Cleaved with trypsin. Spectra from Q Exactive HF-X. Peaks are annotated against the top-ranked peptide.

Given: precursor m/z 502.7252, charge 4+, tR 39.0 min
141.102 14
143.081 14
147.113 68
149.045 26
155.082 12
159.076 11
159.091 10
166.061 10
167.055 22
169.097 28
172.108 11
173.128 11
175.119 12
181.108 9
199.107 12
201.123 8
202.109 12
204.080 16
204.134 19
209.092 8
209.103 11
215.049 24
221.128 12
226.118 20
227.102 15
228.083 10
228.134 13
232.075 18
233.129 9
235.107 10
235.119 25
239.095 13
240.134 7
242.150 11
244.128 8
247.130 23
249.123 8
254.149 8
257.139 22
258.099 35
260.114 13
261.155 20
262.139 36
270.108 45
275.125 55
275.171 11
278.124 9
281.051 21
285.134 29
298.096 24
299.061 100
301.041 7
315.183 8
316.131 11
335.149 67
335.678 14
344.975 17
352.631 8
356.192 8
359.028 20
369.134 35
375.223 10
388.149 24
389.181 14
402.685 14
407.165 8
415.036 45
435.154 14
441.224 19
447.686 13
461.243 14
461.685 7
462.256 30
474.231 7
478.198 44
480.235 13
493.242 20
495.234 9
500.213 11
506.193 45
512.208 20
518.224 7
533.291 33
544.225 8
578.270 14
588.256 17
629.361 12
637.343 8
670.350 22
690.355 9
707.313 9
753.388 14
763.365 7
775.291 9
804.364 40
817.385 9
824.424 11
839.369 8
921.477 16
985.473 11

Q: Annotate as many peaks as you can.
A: y1 147.113; y2 262.139; y3 375.223; y4 462.256; y5 533.291; y6 670.350; y6++ 335.678; y7 817.385; y9 985.473; y9++ 493.242; b2 232.075; b3 369.134; b4 506.193; b7 775.291; b7++ 388.149; b8++ 461.685; b9++ 512.208; y2-H2O 244.128; y7-CH4SO 753.388; y8-CH4SO 824.424; y9-CH4SO 921.477; y9-CH4SO++ 461.243; a2 204.080; a4 478.198; internal PGD 270.108; internal PAM[Oxidation] 316.131; internal HPGD 407.165; internal C[Carbamidomethyl]HH 435.154; internal PGDFT 518.224

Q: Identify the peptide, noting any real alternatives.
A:
- AC[Carbamidomethyl]HHPGDFTPAM[Oxidation]HASLDK - probable, 95%

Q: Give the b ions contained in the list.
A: b2, b3, b4, b7, b8 and b9.